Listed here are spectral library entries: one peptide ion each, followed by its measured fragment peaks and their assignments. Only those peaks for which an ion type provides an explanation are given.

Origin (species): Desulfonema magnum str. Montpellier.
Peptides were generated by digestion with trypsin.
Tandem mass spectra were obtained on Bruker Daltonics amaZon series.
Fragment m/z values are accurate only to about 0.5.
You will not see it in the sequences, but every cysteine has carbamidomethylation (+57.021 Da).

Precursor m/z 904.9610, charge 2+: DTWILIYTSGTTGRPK
243.99: 46 <y2>
453.21: 15 <y9++>
516.15: 13 <b4>
558.25: 14 <y5>
742.42: 16 <b6>
803.48: 48 <y8>
847.46: 44 <y15++>
887.38: 93 <b7-H2O>
896.44: 100 <p-H2O++>
1067.70: 47 <y10>
1068.71: 23 <y10 iso1>
1180.82: 16 <y11>
1566.02: 24 <b14>
1566.91: 22 <b14 iso1>
Posterior probability: 99%